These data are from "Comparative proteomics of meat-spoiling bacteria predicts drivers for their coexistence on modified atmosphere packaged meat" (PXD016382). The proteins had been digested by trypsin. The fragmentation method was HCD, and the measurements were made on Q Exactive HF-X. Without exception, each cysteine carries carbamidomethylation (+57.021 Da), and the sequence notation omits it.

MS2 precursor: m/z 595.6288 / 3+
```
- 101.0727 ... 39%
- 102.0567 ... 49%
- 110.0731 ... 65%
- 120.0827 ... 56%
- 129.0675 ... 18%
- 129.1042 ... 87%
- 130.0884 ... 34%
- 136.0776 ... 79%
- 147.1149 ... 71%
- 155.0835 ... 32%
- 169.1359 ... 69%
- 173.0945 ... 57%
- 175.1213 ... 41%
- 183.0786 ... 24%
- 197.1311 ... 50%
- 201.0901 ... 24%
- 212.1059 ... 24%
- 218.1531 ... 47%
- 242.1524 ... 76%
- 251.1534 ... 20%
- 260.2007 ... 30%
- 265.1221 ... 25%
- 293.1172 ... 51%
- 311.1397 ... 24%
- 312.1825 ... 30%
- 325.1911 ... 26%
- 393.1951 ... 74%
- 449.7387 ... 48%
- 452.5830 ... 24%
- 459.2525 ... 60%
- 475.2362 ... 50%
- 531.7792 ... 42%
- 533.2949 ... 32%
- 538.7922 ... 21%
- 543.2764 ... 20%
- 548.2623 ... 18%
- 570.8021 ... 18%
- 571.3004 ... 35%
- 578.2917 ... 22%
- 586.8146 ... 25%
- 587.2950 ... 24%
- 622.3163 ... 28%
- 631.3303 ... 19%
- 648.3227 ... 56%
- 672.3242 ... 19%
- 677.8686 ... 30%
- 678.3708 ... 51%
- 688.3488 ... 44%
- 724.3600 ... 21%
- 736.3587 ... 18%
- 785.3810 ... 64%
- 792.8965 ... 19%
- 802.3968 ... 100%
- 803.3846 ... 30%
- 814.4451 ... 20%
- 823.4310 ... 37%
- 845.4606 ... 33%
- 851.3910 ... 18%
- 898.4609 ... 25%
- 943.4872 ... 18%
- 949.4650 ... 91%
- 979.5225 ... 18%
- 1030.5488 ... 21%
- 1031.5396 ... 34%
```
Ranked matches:
#1 EAGALHQLNDNYFHR (99%)
Modified residues: none | Molecular formula: C78H113N25O24 | Monoisotopic mass: 1783.8390 Da | Mass error: +14.3 ppm | Share of listed intensity explained: 29% | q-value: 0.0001 | Measured neutral mass: 1783.865 Da | Residues whose order the peaks leave open: E1-A2, G3-L5, H6-N9
Fragment annotation: 175.1213 is y1; 312.1825 is y2; 459.2525 is y3; 622.3163 is y4; 736.3587 is y5; 851.3910 is y6; 672.3242 is y10++; 792.8965 is y13++; 201.0901 is b2; 183.0786 is b2-H2O; 311.1397 is b4-H2O; 102.0567 is a1; 173.0945 is a2; 242.1524 is internal-GAL; 101.0727 is imm Q; 110.0731 is imm H; 120.0827 is imm F; 136.0776 is imm Y